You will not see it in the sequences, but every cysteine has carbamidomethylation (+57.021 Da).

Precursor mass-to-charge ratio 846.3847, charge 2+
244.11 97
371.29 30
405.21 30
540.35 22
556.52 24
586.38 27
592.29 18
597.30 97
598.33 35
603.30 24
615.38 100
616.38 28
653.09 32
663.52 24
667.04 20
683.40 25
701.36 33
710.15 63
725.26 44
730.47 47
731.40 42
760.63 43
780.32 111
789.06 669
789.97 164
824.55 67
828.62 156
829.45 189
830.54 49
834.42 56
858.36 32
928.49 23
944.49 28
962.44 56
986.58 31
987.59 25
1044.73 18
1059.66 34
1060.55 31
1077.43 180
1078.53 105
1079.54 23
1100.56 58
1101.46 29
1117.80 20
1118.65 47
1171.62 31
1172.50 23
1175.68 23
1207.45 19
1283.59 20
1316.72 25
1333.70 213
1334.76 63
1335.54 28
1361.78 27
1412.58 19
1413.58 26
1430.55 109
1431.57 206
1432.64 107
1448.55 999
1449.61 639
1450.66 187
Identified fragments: 244.11 -> y2 | 615.38 -> y5 | 730.47 -> y6 | 858.36 -> y7 | 986.58 -> y8 | 1100.56 -> y9 | 1171.62 -> y10 | 586.38 -> y10^2 | 1361.78 -> y11 | 760.63 -> y13^2 | 789.06 -> y14^2 | 592.29 -> b6 | 834.42 -> b8 | 962.44 -> b9 | 1077.43 -> b10 | 1333.70 -> b12 | 1448.55 -> b13 | 597.30 -> y5-H2O | 944.49 -> b9-H2O | 1059.66 -> b10-H2O | 1316.72 -> b12-NH3 | 1430.55 -> b13-H2O | 1431.57 -> b13-NH3 | 616.38 -> y5 M+1 | 1078.53 -> b10 M+1 | 1101.46 -> y9 M+1 | 1172.50 -> y10 M+1 | 1334.76 -> b12 M+1 | 1432.64 -> b13-NH3 M+1 | 1449.61 -> b13 M+1
Possible identities:
1. DGTGW[Trp->Kynurenin]ANKQDQQDPK (90%)
Mods: oxidation to kynurenine on W5; Chemical formula: C69H106N22O28; Calculated monoisotopic mass: 1690.7547 Da; Error: +0.1 ppm; Explained intensity: 71%; Bonds covered: 11 of 14; Observed mass: 1690.755 Da; Stretches of unproven order: T3-G4, P14-K15

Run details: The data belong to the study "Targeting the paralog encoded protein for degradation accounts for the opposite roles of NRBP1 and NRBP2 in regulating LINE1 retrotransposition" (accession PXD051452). The sample derives from Homo sapiens. The sample: strain: MCF-7; material: cells; extract: immunoprecipitate, in-gel trypsin digest. Protease: trypsin. Fragment m/z values are accurate only to about 0.5.